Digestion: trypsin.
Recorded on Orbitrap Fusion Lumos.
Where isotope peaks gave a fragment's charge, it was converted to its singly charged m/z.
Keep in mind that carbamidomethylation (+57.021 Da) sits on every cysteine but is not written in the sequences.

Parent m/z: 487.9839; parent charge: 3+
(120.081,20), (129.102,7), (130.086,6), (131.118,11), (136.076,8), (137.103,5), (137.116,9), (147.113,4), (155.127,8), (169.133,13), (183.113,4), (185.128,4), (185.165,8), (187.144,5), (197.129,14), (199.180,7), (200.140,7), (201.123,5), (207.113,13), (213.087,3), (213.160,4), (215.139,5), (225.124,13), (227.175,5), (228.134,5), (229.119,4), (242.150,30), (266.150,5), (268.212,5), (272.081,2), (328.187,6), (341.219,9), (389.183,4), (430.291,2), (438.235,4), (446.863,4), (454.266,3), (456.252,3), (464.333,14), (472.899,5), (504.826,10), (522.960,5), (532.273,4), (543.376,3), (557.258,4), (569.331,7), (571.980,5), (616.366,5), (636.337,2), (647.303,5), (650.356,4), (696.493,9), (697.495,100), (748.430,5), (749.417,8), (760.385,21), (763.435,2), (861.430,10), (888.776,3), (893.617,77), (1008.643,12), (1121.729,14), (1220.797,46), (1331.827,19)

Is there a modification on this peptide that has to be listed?
Yes; a heavy SILAC label on K9 and a heavy SILAC label on K13.

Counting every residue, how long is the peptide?
13 residues long.

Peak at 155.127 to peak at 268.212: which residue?
The two peaks differ by 113.085; this matches leucine or isoleucine (L/I), residue mass 113.084.

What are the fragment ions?
137.116 y1-H2O, 155.127 y1, 169.133 int. PV-CO, 185.165 int. VL-CO, 197.129 int. PV, 200.140 int. QV-CO, 201.123 int. LD-CO, 213.087 int. DP, 213.160 int. VL, 225.124 b2-NH3, 228.134 int. QV, 229.119 int. LD, 242.150 b2, 268.212 y2, 328.187 int. VLD, 341.219 b3, 430.291 int. PVPK[Label:13C(6)15N(2)], 464.333 y4, 504.826 y9(2+), 543.376 int. PK[Label:13C(6)15N(2)]PVI, 569.331 b5, 697.495 y6, 748.430 b7-NH3, 893.617 y8, 1008.643 y9, 1121.729 y10, 1220.797 y11, 1331.827 y12-NH3

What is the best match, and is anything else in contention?
LQVLDPVPK[Label:13C(6)15N(2)]PVIK[Label:13C(6)15N(2)]
Confidence: 0.99

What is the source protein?
CD48 antigen (CD48, P09326), residues 125 to 137.